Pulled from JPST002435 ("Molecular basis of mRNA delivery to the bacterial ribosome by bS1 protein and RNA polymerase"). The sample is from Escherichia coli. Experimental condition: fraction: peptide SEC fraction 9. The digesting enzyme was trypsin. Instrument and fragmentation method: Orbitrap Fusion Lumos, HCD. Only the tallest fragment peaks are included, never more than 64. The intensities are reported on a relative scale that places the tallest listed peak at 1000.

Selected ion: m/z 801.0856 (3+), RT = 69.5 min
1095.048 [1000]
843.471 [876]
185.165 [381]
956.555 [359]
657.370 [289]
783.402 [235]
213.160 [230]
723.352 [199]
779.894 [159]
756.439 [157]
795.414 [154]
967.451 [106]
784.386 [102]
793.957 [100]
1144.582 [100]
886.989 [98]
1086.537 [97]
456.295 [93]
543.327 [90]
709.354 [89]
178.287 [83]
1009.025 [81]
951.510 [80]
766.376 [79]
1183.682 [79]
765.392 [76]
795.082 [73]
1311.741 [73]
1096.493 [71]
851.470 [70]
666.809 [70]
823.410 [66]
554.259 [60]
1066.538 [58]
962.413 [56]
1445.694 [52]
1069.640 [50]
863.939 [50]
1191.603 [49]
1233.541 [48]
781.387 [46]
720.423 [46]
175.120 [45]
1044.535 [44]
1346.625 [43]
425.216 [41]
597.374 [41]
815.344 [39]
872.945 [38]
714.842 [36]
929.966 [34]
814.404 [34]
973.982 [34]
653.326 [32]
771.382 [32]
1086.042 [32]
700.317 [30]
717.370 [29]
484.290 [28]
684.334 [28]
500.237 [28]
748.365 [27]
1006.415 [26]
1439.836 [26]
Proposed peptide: IVGDDEADFKQNLISVNSPIAR - 0.99
Modified residues: none
Precursor error: +2.7 ppm
Explained intensity: 80%
Backbone bonds with an ion: 19 of 21
Taxon: Escherichia coli
Measured neutral mass: 2400.235 Da
Matched peaks: 175.120 y1, 456.295 y4, 543.327 y5, 657.370 y6, 756.439 y7, 843.471 y8, 956.555 y9, 1069.640 y10, 1183.682 y11, 1311.741 y12, 1439.836 y13, 720.423 y13²⁺, 793.957 y14²⁺, 851.470 y15²⁺, 886.989 y16²⁺, 951.510 y17²⁺, 1009.025 y18²⁺, 1066.538 y19²⁺, 1095.048 y20²⁺, 1144.582 y21²⁺, 213.160 b2, 500.237 b5, 700.317 b7, 815.344 b8, 962.413 b9, 666.809 b12²⁺, 1445.694 b13, 723.352 b13²⁺, 779.894 b14²⁺, 823.410 b15²⁺, 872.945 b16²⁺, 929.966 b17²⁺, 1086.042 y20-H2O²⁺, 1086.537 y20-NH3²⁺, 714.842 b13-NH3²⁺, 771.382 b14-NH3²⁺, 814.404 b15-H2O²⁺, 863.939 b16-H2O²⁺, 185.165 a2, 795.082 parent-H2O³⁺, 795.414 parent-NH3³⁺, 484.290 KQNL internal
Likely co-fragmented peptide: KATIVNAGSSDFLEGEQVEYSR (3+, m/z 800.73): 425.216 y3, 554.259 y4, 653.326 y5, 781.387 y6, 967.451 y8, 1044.535 b11, 1096.493 y9, 1191.603 b12